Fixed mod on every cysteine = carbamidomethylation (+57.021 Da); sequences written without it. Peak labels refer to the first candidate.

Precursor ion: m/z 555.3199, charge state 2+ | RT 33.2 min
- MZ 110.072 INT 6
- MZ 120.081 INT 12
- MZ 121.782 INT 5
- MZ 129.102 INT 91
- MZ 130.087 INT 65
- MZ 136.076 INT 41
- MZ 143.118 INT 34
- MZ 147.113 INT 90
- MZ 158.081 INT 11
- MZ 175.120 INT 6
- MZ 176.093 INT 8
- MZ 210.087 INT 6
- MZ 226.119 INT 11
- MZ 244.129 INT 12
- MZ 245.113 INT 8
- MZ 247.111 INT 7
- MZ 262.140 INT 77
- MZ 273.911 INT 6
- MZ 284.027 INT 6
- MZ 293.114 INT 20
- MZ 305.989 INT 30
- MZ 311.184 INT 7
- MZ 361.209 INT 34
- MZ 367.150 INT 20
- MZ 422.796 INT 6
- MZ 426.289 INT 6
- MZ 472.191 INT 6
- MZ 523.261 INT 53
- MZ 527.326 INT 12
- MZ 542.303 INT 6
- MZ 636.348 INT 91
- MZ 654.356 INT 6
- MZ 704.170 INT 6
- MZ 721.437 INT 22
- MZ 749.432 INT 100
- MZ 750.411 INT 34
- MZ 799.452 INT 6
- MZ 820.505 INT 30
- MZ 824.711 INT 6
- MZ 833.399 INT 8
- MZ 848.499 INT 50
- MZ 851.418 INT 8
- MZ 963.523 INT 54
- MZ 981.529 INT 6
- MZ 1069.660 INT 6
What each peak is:
y1-H2O	129.102
y1-NH3	130.087
y1	147.113
y2-H2O	244.129
y2-NH3	245.113
y2	262.140
b3	311.184
y3	361.209
b5	523.261
b6	636.348
a7	721.437
b7	749.432
y7	799.452
a8	820.505
b8	848.499
b9	963.523
Best candidate: GPRPDIIVDK
Probability correct: 0.99
Molecular formula: C49H84N14O15 | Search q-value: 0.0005 | Protein match: Fructose-1,6-bisphosphatase class 3 (fbp, Q18B55) | Protein positions: 213-222 | Neutral mass: 1108.625 Da | Order taken from the database: G1-R3, P4-D5

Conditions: The material is from Clostridioides difficile 630. The sample: strain: 630; material: spores; extract: total spore proteins, urea 8 M. The digest was prepared with trypsin. Acquired on Q Exactive HF with HCD.